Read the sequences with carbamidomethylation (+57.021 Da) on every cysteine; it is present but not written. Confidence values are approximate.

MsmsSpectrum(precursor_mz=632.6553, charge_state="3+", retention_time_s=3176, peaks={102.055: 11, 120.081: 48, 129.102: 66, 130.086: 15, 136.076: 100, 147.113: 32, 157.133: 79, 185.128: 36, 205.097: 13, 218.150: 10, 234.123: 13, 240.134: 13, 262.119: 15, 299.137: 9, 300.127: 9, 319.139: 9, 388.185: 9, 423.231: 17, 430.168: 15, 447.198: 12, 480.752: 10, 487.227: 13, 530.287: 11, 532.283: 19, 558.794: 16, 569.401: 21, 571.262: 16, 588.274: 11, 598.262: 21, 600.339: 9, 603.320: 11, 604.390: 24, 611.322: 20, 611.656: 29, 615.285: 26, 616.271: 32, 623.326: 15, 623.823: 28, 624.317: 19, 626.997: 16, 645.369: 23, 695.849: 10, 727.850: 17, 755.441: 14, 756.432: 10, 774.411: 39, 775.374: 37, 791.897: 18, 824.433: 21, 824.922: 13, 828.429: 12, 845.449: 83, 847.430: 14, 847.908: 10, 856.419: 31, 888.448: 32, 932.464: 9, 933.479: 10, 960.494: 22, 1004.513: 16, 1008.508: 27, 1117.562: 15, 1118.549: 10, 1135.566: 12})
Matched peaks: y1 147.113; y4 532.283; y5 645.369; y6 774.411; y7 845.449; y7 2+ 423.231; y8 1008.508; y12 2+ 727.850; y13 2+ 791.897; y14 2+ 856.419; b2 185.128; b7 2+ 388.185; b8 888.448; y1-H2O 129.102; y1-NH3 130.086; y7-NH3 828.429; y12-CH4SO 2+ 695.849; y14-NH3 2+ 847.908; a2 157.133; parent-CH4SO 3+ 611.322; E immonium 102.055; Y immonium 136.076; parent-CH4SO 3+ isotope 611.656
Match: AIEKADM(ox)LYAEIDRNK (99%)
PTMs: oxidation on M7; Molecular formula: C81H134N22O28S; Monoisotopic mass: 1894.9459 Da; Matched intensity: 52%; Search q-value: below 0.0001; Precursor neutral mass: 1894.944 Da; Residues the ladder does not order: A1-I2, A5-M7, D13-N15

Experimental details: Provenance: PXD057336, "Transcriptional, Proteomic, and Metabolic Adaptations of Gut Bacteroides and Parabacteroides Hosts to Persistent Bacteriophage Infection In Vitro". Proteolytic enzyme: trypsin. Setup: Orbitrap Exploris 480, HCD.